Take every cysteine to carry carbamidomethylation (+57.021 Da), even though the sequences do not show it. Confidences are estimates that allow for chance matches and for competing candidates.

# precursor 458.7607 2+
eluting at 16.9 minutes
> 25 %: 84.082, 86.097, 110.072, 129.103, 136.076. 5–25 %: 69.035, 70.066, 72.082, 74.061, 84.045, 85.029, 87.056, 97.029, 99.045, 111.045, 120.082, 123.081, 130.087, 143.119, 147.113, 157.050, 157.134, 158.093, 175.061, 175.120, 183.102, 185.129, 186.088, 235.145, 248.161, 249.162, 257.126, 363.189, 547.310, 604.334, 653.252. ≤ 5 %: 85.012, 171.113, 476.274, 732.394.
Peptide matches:
#1 LANAAIDTK, very high, 99%
PTMs: none; From protein: Putative inorganic ion or dicarboxylate transport protein of TDT family (mae1, Q1Q654); Measured neutral mass: 915.507 Da; Order taken from the database: L1-A2, N3-A4
Assignments:
mz,ion
74.061,imm(T)
84.082,imm(K-NH3)
86.097,imm(L/I)
87.056,imm(N)
129.103,y1-H2O
130.087,y1-NH3
147.113,y1
157.134,a2
185.129,b2
248.161,y2
257.126,internal ANA
363.189,y3
476.274,y4
547.310,y5
732.394,y7

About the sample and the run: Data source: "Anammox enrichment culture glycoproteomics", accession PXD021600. Organisms in this study: Candidatus Kuenenia stuttgartensis and Candidatus Brocadia sapporoensis. Conditions of this sample: material: enrichment culture biomass. The digest was prepared with trypsin. Mass spectrometer: Q Exactive. Fragmentation method: HCD.